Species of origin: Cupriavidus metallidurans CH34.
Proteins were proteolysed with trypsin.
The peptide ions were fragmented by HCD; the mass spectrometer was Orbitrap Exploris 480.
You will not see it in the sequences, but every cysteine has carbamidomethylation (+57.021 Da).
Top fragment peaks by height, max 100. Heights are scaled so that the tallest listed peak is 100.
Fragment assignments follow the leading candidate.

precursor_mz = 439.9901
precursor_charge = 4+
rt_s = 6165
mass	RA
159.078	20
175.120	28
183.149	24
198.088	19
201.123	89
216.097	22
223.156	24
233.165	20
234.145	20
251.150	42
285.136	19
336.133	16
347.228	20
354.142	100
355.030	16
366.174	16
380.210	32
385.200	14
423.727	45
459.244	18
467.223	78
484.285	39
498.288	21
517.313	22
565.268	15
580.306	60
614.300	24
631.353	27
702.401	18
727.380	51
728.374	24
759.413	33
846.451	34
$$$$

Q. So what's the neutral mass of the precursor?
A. First m/z − 1.00728, then × 4: 1755.931 Da.

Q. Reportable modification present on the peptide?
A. No modification to report.

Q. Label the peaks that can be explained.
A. y2 = 234.145, y3 = 347.228, y4 = 484.285, y5 = 631.353, y6 = 702.401, y7 = 759.413, y7++ = 380.210, y8 = 846.451, y8++ = 423.727, y9++ = 459.244, b3 = 354.142, b4 = 467.223, b5 = 580.306, b6 = 727.380, b3-H2O = 336.133, int AS = 159.078, int ASG-H2O = 198.088, int LS = 201.123, int ASG = 216.097, int HI-CO = 223.156, int HI = 251.150, int FH = 285.136, int DHI = 366.174

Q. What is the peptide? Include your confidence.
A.
  TDHILFIASGAFHLSK | high, 99%